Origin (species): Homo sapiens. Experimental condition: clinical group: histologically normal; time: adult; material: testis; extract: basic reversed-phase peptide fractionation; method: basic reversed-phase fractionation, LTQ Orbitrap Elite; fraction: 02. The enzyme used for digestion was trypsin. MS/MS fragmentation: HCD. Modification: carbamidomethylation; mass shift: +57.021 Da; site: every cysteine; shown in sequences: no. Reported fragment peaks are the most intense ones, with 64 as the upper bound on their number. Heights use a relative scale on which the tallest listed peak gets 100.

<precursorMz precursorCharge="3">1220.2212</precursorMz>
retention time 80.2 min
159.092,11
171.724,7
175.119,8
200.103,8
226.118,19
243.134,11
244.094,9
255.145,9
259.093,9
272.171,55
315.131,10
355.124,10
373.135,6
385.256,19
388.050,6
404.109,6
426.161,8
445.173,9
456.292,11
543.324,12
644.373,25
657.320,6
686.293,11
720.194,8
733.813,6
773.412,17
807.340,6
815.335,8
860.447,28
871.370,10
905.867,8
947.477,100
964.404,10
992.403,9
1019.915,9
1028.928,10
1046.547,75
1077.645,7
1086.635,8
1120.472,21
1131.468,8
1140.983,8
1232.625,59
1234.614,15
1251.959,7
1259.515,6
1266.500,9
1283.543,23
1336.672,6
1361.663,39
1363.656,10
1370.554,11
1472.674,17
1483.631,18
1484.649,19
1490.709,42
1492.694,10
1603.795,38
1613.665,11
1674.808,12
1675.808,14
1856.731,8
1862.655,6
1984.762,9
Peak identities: 175.119 (y(1)); 272.171 (y(2)); 385.256 (y(3)); 456.292 (y(4)); 543.324 (y(5)); 644.373 (y(6)); 773.412 (y(7)); 860.447 (y(8)); 947.477 (y(9)); 1046.547 (y(10)); 1232.625 (y(11)); 1361.663 (y(12)); 1490.709 (y(13)); 1603.795 (y(14)); 1674.808 (y(15)); 226.118 (b(3)); 992.403 (b(11)); 1120.472 (b(12)); 1283.543 (b(13)); 1370.554 (b(14)); 871.370 (b(17)²⁺); 255.145 (y(2)-NH3); 1266.500 (b(13)-NH3); 733.813 (b(15)-NH3²⁺); 1019.915 (b(20)-NH3²⁺); 1140.983 (b(22)-NH3²⁺); 200.103 (int. QA); 243.134 (int. LE); 244.094 (int. DQ); 259.093 (int. EE); 315.131 (int. DQA); 355.124 (int. EDQ-H2O); 373.135 (int. EDQ); 445.173 (int. EEW); 159.092 (immonium W); 1675.808 (y(15) isotope)
Best candidate: AGPQGSGGNHEQYSLEEDQALEEWVSSETSALPR
Match probability: 0.99
Chemical formula: C154H232N44O60; Mass error: -1.0 ppm; Intensity explained: 75%; From protein: DDB1- and CUL4-associated factor 8-like protein 2 (DCAF8L2, P0C7V8); Precursor neutral mass: 3657.642 Da; Order taken from the database: A1-P3, Q4-E11, L15-E17, D18-Q19